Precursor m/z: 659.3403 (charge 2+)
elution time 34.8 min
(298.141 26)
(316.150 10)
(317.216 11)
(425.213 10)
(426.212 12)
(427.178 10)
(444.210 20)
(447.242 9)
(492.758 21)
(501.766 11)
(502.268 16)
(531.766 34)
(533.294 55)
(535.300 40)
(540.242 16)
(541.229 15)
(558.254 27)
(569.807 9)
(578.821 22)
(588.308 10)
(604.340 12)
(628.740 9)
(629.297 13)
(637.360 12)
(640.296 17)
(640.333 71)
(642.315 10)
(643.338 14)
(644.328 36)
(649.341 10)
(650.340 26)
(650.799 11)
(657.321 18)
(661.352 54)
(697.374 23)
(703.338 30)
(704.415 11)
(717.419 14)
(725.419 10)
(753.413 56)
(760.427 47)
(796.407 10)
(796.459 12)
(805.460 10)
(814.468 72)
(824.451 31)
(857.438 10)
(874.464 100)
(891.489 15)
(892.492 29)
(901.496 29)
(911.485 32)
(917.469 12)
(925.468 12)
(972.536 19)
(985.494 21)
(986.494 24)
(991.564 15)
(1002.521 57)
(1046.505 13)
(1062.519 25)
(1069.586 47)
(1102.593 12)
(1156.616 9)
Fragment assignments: none made
Match: unidentified
Observed mass: 1316.666 Da

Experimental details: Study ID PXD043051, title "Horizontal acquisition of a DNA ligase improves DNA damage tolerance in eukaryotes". The sample originates from Adineta vaga. Digestion was done with trypsin. Instrument | timsTOF Pro.